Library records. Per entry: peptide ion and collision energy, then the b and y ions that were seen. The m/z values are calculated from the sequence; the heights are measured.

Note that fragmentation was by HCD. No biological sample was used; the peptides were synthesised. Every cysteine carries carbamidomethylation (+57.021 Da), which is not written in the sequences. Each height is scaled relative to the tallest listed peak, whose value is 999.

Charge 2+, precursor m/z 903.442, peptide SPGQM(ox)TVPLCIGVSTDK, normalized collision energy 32
[1089.561, 999] <y10>
[606.309, 262] <y6>
[450.219, 237] <y4>
[370.172, 143] <b4>
[717.324, 140] <b7>
[879.424, 132] <y8>
[1289.677, 120] <y12>
[1188.629, 111] <y11>
[719.393, 103] <y7>
[185.092, 75] <b2>
[363.187, 66] <y3>
[147.113, 64] <y1>
[517.208, 63] <b5>
[262.140, 63] <y2>
[859.926, 58] <y16²⁺>
[549.288, 54] <y5>
[1436.712, 50] <y13>
[618.255, 49] <b6>
[242.114, 43] <b3>
[992.508, 39] <y9>
[1621.792, 24] <y15>
[545.284, 23] <y10²⁺>
[1087.491, 19] <b10>
[927.460, 17] <b9>
[1257.597, 9] <b12>
[811.400, 7] <y15²⁺>
[1200.575, 7] <b11>
[1356.665, 6] <b13>
[594.818, 5] <y11²⁺>

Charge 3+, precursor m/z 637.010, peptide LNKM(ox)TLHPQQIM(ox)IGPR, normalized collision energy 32
[528.287, 999] <y9²⁺>
[1055.567, 452] <y9>
[777.400, 391] <y13²⁺>
[841.447, 278] <y14²⁺>
[830.455, 273] <y7>
[703.882, 242] <y12²⁺>
[175.119, 202] <y1>
[604.312, 198] <b5>
[604.316, 198] <b10²⁺>
[228.134, 194] <b2>
[329.193, 159] <y3>
[854.455, 143] <b7>
[596.816, 141] <y10²⁺>
[589.313, 134] <y5>
[702.397, 128] <y6>
[958.514, 120] <y8>
[898.469, 102] <y15²⁺>
[442.277, 95] <y4>
[1192.625, 74] <y10>
[653.358, 54] <y11²⁺>
[356.229, 42] <b3>
[427.731, 39] <b7²⁺>
[272.172, 28] <y2>
[660.858, 24] <b11²⁺>
[503.265, 20] <b4>
[351.702, 18] <y6²⁺>
[479.761, 15] <y8²⁺>

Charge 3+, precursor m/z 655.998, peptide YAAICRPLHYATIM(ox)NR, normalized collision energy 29
[866.443, 999] <y14²⁺>
[774.382, 573] <y12²⁺>
[235.108, 488] <b2>
[650.329, 453] <y5>
[901.961, 441] <y15²⁺>
[541.782, 438] <b9²⁺>
[830.924, 324] <y13²⁺>
[623.313, 323] <b10²⁺>
[884.429, 313] <y7>
[721.366, 290] <y6>
[175.119, 276] <y1>
[306.145, 212] <b3>
[945.497, 186] <b8>
[549.281, 180] <y4>
[658.832, 119] <b11²⁺>
[1082.556, 101] <b9>
[511.248, 69] <y8²⁺>
[694.367, 63] <y11²⁺>

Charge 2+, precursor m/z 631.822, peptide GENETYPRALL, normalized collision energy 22
[569.377, 999] <y5>
[833.488, 515] <y7>
[732.440, 438] <y6>
[566.275, 251] <b10²⁺>
[538.790, 233] <y9²⁺>
[694.268, 232] <b6>
[430.157, 164] <b4>
[531.205, 154] <b5>
[962.531, 129] <y8>
[509.733, 126] <b9²⁺>
[1076.573, 95] <y9>
[1018.459, 94] <b9>
[301.114, 87] <b3>
[187.071, 86] <b2>
[1131.543, 60] <b10>
[472.324, 59] <y4>
[132.102, 56] <y1>
[245.186, 48] <y2>
[947.422, 23] <b8>
[791.321, 15] <b7>
[603.312, 11] <y10²⁺>
[316.223, 8] <y3>
[474.215, 5] <b8²⁺>

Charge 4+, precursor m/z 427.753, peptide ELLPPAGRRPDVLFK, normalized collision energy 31
[451.598, 999] <y12³⁺>
[628.367, 348] <y11²⁺>
[419.247, 273] <y11³⁺>
[489.293, 126] <y13³⁺>
[147.113, 75] <y1>
[676.893, 69] <y12²⁺>
[294.181, 35] <y2>
[243.134, 35] <b2>
[506.334, 25] <y4>
[579.841, 14] <y10²⁺>
[718.413, 12] <y6>
[407.265, 7] <y3>
[544.322, 3] <y9²⁺>

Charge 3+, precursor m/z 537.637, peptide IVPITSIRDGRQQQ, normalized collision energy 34
[699.876, 999] <y12²⁺>
[594.808, 593] <y10²⁺>
[651.350, 303] <y11²⁺>
[616.316, 126] <y5>
[213.160, 91] <b2>
[147.076, 45] <y1>
[544.284, 43] <y9²⁺>
[731.343, 33] <y6>
[749.410, 16] <y13²⁺>
[500.768, 7] <y8²⁺>
[444.226, 6] <y7²⁺>
[275.135, 4] <y2>
[403.194, 3] <y3>

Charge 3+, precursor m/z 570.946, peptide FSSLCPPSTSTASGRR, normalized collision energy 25
[558.791, 999] <y11²⁺>
[638.807, 587] <y12²⁺>
[738.865, 494] <y14²⁺>
[782.381, 212] <y15²⁺>
[695.349, 152] <y13²⁺>
[235.108, 111] <b2>
[510.265, 38] <y10²⁺>
[595.254, 36] <b5>
[322.140, 30] <b3>
[435.224, 23] <b4>
[418.223, 9] <y8²⁺>
[734.390, 8] <y7>
[175.119, 5] <y1>

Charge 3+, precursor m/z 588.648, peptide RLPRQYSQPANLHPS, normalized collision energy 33
[203.103, 999] <y2>
[781.421, 742] <b13²⁺>
[712.891, 738] <b12²⁺>
[656.349, 717] <b11²⁺>
[515.283, 135] <b8²⁺>
[599.328, 85] <b10²⁺>
[340.162, 37] <y3>
[1424.776, 18] <b12>
[735.378, 15] <y7>
[270.192, 8] <b2>
[262.177, 7] <b4²⁺>

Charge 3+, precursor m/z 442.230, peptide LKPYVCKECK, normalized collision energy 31
[542.252, 999] <y8²⁺>
[823.380, 234] <y6>
[986.443, 138] <y7>
[724.312, 137] <y5>
[606.299, 116] <y9²⁺>
[307.143, 97] <y2>
[493.725, 91] <y7²⁺>
[242.186, 74] <b2>
[147.113, 71] <y1>
[564.281, 51] <y4>
[436.186, 30] <y3>
[412.194, 23] <y6²⁺>
[362.659, 21] <y5²⁺>
[1083.496, 17] <y8>

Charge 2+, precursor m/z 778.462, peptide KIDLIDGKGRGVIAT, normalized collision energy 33
[858.516, 999] <y9>
[973.543, 967] <y10>
[718.933, 529] <b14²⁺>
[357.213, 509] <b3>
[1086.627, 503] <y11>
[683.414, 472] <b13²⁺>
[626.872, 446] <b12²⁺>
[673.399, 395] <y7>
[1314.738, 383] <y13>
[470.297, 365] <b4>
[698.408, 352] <b6>
[657.872, 344] <y13²⁺>
[714.414, 271] <y14²⁺>
[1199.711, 260] <y12>
[583.381, 232] <b5>
[242.186, 222] <b2>
[120.066, 211] <y1>
[548.827, 133] <b10²⁺>
[191.103, 126] <y2>
[801.494, 87] <y8>
[1252.737, 83] <b12>
[1427.822, 82] <y14>
[600.359, 68] <y12²⁺>
[883.525, 62] <b8>
[543.817, 62] <y11²⁺>
[577.338, 52] <b11²⁺>

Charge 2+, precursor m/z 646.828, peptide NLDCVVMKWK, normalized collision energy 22
[1065.522, 999] <y8>
[228.134, 624] <b2>
[533.265, 607] <y8²⁺>
[950.495, 418] <y7>
[691.396, 350] <y5>
[333.192, 330] <y2>
[589.807, 314] <y9²⁺>
[592.328, 312] <y4>
[147.113, 271] <y1>
[1146.543, 234] <b9>
[343.161, 198] <b3>
[701.329, 171] <b6>
[475.751, 148] <y7²⁺>
[790.464, 138] <y6>
[832.369, 126] <b7>
[461.287, 104] <y3>
[960.464, 99] <b8>
[602.260, 92] <b5>
[503.192, 64] <b4>